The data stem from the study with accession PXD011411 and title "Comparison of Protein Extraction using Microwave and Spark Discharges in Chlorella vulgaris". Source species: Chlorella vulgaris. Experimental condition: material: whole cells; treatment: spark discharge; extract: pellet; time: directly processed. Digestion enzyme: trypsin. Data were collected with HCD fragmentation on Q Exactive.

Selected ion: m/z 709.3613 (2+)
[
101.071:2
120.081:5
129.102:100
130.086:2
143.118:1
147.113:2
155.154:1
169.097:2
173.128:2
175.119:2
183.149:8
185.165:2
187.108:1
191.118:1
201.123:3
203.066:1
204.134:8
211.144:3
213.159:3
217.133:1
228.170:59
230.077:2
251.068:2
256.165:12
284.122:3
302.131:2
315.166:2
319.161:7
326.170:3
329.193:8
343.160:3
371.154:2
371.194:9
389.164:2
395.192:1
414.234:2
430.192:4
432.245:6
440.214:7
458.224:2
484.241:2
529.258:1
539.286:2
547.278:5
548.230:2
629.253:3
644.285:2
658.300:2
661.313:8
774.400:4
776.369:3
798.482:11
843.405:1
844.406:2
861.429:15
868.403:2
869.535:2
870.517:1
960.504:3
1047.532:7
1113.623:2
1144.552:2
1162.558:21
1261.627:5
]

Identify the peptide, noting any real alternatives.
[Carbamidomethyl]-VVDSVSLNDLDGK
Chance of being right: 85%
Competing matches: another sequence or form (prob. 15%)

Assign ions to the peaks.
a1 129.102; y1-NH3 130.086; y1 147.113; internal SL-CO 173.128; y2-NH3 187.108; internal SL 201.123; internal DS 203.066; y2 204.134; a2 228.170; internal ND 230.077; b2 256.165; internal SLN 315.166; y3 319.161; internal LND 343.160; b3 371.194; internal DSVS 389.164; y4-H2O 414.234; internal SLND 430.192; y4 432.245; b4-H2O 440.214; b4 458.224; y5-H2O 529.258; b5-H2O 539.286; y6-NH3 644.285; y6 661.313; y7 774.400; y8-NH3 844.406; y8 861.429; y9 960.504; y10 1047.532; y11-H2O 1144.552; y11 1162.558; y12 1261.627

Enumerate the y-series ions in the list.
y1, y2, y3, y4, y6, y7, y8, y9, y10, y11 and y12.